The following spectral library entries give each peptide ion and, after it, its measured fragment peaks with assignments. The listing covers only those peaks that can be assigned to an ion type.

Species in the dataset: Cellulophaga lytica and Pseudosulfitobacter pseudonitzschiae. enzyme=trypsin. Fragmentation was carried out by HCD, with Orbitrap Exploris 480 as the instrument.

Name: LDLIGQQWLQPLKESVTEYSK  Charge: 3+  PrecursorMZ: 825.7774
129.102 = 0.24 [y1-H2O]
136.076 = 0.12 [immonium Y]
147.113 = 0.09 [y1]
159.091 = 0.11 [immonium W]
201.124 = 0.14 [a2]
229.118 = 0.42 [b2]
234.145 = 0.12 [y2]
314.144 = 0.09 [internal GQQ]
342.203 = 0.65 [b3]
397.209 = 0.11 [y3]
627.297 = 0.15 [y5]
640.842 = 0.17 [y11++]
696.355 = 0.17 [y12-NH3++]
813.401 = 0.09 [y7]
854.454 = 0.20 [y14++]
909.971 = 0.10 [y15-NH3++]
918.485 = 0.13 [y15++]
942.449 = 0.11 [y8]
974.003 = 0.09 [y16-NH3++]
982.504 = 0.10 [y16++]
1002.511 = 0.15 [y17-NH3++]
1011.022 = 1.00 [y17++]
1124.095 = 0.08 [y19++]
1280.673 = 0.45 [y11]
1408.746 = 0.11 [y12]
Confidence: near certain